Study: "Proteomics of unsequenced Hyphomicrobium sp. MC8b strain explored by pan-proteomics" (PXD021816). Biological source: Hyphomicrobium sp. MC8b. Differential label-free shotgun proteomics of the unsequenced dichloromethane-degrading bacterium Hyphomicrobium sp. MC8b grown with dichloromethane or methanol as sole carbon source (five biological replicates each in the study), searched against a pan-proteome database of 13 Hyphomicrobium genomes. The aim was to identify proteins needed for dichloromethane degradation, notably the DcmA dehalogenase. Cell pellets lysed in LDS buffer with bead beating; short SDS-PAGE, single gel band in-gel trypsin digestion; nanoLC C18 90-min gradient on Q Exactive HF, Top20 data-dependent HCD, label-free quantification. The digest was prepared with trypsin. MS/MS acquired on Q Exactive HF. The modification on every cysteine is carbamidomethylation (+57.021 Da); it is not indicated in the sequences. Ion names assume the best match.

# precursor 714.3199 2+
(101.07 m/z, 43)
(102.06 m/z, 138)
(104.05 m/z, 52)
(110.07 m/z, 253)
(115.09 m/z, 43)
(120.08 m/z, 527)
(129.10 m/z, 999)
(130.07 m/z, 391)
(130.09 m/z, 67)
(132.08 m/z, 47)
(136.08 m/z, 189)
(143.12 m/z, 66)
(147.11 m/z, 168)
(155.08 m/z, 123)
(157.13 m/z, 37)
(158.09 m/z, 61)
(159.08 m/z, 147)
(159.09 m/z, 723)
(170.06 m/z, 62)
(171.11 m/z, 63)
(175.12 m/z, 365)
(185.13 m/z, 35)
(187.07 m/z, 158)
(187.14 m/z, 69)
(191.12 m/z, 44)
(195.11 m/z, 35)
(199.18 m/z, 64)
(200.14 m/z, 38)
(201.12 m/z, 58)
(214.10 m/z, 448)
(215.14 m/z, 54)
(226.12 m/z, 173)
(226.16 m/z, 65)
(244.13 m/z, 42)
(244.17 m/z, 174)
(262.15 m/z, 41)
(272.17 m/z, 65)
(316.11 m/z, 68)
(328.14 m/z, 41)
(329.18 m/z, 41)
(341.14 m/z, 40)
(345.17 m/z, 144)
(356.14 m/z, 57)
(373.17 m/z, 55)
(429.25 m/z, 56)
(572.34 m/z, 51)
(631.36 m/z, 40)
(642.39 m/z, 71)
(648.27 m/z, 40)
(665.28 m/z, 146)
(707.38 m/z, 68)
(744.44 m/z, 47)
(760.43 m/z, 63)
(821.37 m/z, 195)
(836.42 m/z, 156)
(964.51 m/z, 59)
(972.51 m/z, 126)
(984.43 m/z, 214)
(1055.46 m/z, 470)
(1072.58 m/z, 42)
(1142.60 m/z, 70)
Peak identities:
y(1) +R 175.12
y(5) 665.28
y(7) +GV 821.37
y(8) +Y 984.43
y(9) +A 1055.46
b(2) +WW 373.17
y(1)-NH3 158.09
a(2) 345.17
imm. Y 136.08
imm. W 159.09
Proposed peptide: WWAYGVGSCWR
ID confidence: 98%
Other candidates: none
Modifications: only the fixed ones
Elemental formula: C68H86N18O15S
Error: +0.8 ppm
Explained intensity: 30%
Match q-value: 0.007
Precursor neutral mass: 1426.625 Da